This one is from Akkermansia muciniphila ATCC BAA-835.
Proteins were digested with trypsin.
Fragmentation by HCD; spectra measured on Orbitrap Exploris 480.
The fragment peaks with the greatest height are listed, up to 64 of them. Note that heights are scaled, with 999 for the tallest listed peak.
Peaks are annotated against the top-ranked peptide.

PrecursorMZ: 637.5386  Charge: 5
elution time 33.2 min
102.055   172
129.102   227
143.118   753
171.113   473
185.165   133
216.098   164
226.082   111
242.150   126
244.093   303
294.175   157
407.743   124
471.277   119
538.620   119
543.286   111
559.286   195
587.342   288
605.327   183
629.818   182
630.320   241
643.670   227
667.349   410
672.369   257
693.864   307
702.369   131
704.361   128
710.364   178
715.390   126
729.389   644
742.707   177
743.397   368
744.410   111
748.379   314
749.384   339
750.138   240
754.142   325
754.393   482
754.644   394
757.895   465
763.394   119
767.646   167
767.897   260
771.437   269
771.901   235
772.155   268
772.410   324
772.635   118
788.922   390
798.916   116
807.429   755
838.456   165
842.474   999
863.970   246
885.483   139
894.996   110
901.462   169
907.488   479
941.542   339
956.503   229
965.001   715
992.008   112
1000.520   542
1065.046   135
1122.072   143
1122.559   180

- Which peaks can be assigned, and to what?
  m/z 102.055: immonium E
m/z 129.102: y_1-H2O
m/z 143.118: a_2
m/z 171.113: b_2
m/z 216.098: int. NE-CO
m/z 226.082: int. NE-H2O
m/z 244.093: int. NE
m/z 294.175: y_4^2
m/z 471.277: b_9^2
m/z 538.620: y_13^3
m/z 587.342: y_4
m/z 605.327: y_15^3
m/z 629.818: y_10^2
m/z 630.320: y_10^2+i
m/z 643.670: y_16^3
m/z 667.349: y_17^3
m/z 693.864: y_11^2
m/z 702.369: y_5
m/z 710.364: y_18^3
m/z 729.389: b_7
m/z 748.379: y_19^3
m/z 749.384: y_12-NH3^2
m/z 757.895: y_12^2
m/z 798.916: y_13-NH3^2
m/z 807.429: y_13^2
m/z 842.474: b_8
m/z 863.970: y_14^2
m/z 901.462: y_7
m/z 907.488: y_15^2
m/z 941.542: b_9
m/z 965.001: y_16^2
m/z 992.008: y_17-NH3^2
m/z 1000.520: y_17^2
m/z 1065.046: y_18^2
m/z 1122.072: y_19^2

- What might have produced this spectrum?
  * VASSRLDIVNEADSLVQKTQQQADHFRK (99%)

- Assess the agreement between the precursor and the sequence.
  The expected m/z is 637.5359, making the error +4.2 ppm.

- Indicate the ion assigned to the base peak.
  Identity of m/z 842.474: b_8 - the first 8 residues (VASSRLDI), charge 1+.

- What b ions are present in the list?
  b2, b7, b8 and b9.

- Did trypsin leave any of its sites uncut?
  3, on the C-terminal side of R5, K18 and R27.